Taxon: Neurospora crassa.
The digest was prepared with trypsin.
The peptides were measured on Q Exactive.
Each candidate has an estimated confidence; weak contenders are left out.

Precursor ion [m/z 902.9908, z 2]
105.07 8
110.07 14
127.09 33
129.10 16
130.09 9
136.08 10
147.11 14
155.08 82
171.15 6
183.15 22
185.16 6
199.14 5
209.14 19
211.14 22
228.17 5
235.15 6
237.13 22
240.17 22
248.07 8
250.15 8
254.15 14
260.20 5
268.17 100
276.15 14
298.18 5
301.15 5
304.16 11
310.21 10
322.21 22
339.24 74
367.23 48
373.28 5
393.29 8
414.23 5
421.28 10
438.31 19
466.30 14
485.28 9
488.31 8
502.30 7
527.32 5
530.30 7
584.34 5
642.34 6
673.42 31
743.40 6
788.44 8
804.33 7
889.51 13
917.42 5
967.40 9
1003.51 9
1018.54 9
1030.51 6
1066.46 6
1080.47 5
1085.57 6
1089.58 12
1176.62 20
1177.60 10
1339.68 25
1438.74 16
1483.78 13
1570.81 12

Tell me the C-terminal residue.
K, lysine.

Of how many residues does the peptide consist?
Length: 17 residues.

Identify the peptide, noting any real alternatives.
GPLVVYSAETDGKDLIK (99%)

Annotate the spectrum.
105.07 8 n/a
110.07 14 n/a
127.09 33 a2
129.10 16 y1-H2O
130.09 9 y1-NH3
136.08 10 imm(Y)
147.11 14 y1
155.08 82 b2
171.15 6 internal-VV-CO
183.15 22 internal-PL-CO
185.16 6 n/a
199.14 5 internal-VV
209.14 19 n/a
211.14 22 internal-PL
228.17 5 n/a
235.15 6 n/a
237.13 22 n/a
240.17 22 a3
248.07 8 n/a
250.15 8 b3-H2O
254.15 14 n/a
260.20 5 y2
268.17 100 b3
276.15 14 n/a
298.18 5 n/a
301.15 5 internal-DGK
304.16 11 n/a
310.21 10 internal-PLV
322.21 22 n/a
339.24 74 a4
367.23 48 b4
373.28 5 y3
393.29 8 n/a
414.23 5 internal-GKDL
421.28 10 n/a
438.31 19 a5
466.30 14 b5
485.28 9 n/a
488.31 8 y4
502.30 7 n/a
527.32 5 n/a
530.30 7 n/a
584.34 5 n/a
642.34 6 n/a
673.42 31 y6
743.40 6 n/a
788.44 8 n/a
804.33 7 n/a
889.51 13 y8
917.42 5 n/a
967.40 9 n/a
1003.51 9 n/a
1018.54 9 y9
1030.51 6 n/a
1066.46 6 n/a
1080.47 5 n/a
1085.57 6 n/a
1089.58 12 y10
1176.62 20 y11
1177.60 10 n/a
1339.68 25 y12
1438.74 16 y13
1483.78 13 n/a
1570.81 12 n/a

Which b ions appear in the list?
b2, b3, b4 and b5.

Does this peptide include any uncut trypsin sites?
1, on the C-terminal side of K13.